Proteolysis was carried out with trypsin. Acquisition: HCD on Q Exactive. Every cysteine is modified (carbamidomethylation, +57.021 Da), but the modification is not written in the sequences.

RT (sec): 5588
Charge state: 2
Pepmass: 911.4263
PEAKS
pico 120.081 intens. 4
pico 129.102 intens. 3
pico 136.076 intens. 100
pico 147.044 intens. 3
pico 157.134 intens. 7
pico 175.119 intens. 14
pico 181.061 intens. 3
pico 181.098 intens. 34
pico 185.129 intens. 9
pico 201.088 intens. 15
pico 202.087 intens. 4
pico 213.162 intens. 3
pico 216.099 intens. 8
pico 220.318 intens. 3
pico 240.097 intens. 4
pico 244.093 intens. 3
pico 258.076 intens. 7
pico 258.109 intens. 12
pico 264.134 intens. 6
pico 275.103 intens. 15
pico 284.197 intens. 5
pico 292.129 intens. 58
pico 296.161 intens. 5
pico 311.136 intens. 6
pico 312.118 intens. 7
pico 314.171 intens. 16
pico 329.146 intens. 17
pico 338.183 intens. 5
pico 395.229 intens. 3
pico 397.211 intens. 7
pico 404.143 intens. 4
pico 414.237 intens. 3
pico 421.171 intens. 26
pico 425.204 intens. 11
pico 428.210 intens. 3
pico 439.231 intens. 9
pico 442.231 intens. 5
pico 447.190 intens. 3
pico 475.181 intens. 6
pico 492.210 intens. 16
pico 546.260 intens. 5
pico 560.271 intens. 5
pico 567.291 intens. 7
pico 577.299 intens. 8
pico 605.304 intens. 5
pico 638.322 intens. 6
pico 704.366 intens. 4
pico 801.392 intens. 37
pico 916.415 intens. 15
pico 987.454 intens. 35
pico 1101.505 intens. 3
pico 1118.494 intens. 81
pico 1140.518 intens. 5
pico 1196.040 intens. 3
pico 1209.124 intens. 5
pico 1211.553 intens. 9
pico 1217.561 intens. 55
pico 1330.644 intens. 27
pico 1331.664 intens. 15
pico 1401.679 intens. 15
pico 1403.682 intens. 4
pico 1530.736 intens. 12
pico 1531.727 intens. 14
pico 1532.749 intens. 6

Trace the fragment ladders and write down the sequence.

The precursor has m/z 911.4263 and charge 2+, which gives a neutral mass of 1820.838 Da.

y series, C-terminal residue first, counted from water plus a proton (19.018):
y1 175.119: +156.101 = R
y2 338.183: +163.064 = Y
y3 439.231: +101.048 = T
y4 567.291: +128.060 = Q
y5 638.322: +71.031 = A
y6 801.392: +163.070 = Y
y7 916.415: +115.023 = D
y8 987.454: +71.039 = A
y9 1118.494: +131.040 = M
y 1401.679: +283.185 = a gap of unknown composition
y 1530.736: +129.057 = E
Gap between the last y ion and the whole peptide (MH+): 291.11 = a gap that fits Q + Y (order open)

b ladder, starting at 1.007 for a proton, read from the N-terminus:
b2 292.129: +291.122 = a gap that fits Q + Y (order open)
b3 421.171: +129.042 = E
b 704.366: +283.195 = a gap of unknown composition

Reading, N- to C-terminus: {291.122}E{283.195}MADYAQTYR (unresolved stretches are given as masses).

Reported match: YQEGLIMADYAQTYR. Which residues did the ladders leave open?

291.122: YQ, 291.122 by calculation
283.195: GLI, 283.190 by calculation
The peptide's calculated mass is 1820.840 Da.

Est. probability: 99%
What each peak is:
| m/z | ion |
|---|---|
| 175.12 | y1 |
| 338.18 | y2 |
| 439.23 | y3 |
| 567.29 | y4 |
| 638.32 | y5 |
| 801.39 | y6 |
| 916.42 | y7 |
| 987.45 | y8 |
| 1118.49 | y9 |
| 1401.68 | y12 |
| 1530.74 | y13 |
| 292.13 | b2 |
| 421.17 | b3 |
| 704.37 | b6 |
| 275.10 | b2-NH3 |
| 404.14 | b3-NH3 |
| 264.13 | a2 |
| 240.10 | internal-QE-H2O |
| 258.11 | internal-QE |
| 284.20 | internal-GLI |
| 136.08 | immonium Y |
| 1531.73 | y13 iso1 |